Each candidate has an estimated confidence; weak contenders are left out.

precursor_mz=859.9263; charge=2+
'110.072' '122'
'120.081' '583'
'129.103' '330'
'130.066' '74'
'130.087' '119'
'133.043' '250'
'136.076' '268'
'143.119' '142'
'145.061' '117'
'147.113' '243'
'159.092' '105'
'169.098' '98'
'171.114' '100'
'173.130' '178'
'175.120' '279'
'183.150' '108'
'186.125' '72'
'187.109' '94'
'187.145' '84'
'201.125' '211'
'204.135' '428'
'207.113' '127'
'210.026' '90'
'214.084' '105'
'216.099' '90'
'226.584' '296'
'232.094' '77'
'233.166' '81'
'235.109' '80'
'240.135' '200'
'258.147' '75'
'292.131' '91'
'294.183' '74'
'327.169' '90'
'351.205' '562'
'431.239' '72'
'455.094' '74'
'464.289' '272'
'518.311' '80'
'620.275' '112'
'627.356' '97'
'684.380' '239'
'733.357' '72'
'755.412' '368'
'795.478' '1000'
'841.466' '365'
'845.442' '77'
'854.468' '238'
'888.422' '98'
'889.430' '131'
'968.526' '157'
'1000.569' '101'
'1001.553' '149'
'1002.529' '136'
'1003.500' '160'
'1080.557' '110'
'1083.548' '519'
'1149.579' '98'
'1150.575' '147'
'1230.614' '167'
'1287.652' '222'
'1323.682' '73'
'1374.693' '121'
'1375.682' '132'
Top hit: LSGSSGFN[+0.9840]NVAGYIFGK
Est. probability: 95%
PTMs: deamidation on N8
Monoisotopic mass: 1717.8312 Da
Precursor error: +4.0 ppm
Backbone bonds with an ion: 15 of 16
Measured neutral mass: 1717.838 Da
Order not shown by the fragments: L1-S2
Marked peaks: y1 +K = 147.113; y2 +G = 204.135; y3 +F = 351.205; y4 +I = 464.289; y5 +Y = 627.356; y6 +G = 684.380; y7 +A = 755.412; y8 +V = 854.468; y9 +N = 968.526; y10 +N[+0.9840] = 1083.548; y11 +F = 1230.614; y12 +G = 1287.652; y13 +S = 1374.693; b2 +LS = 201.125; b3 +G = 258.147; y1-H2O = 129.103; y1-NH3 = 130.087; y2-H2O = 186.125; y2-NH3 = 187.109; b3-H2O = 240.135; b4-H2O = 327.169; a2 = 173.130; internal-VA-CO = 143.119; internal-SG = 145.061; internal-VA = 171.114; internal-SGS-H2O = 214.084; internal-SGS = 232.094; internal-SGF = 292.131; imm. F = 120.081; imm. Y = 136.076

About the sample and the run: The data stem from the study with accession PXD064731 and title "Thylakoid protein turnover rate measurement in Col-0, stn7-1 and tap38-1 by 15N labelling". Taxon: Arabidopsis thaliana. Experimental condition: strain: Col-0; genotype: wild type; treatment: 15N metabolic labelling. Protease: trypsin. Instrument used: Orbitrap Exploris 240. Fragmentation used: HCD.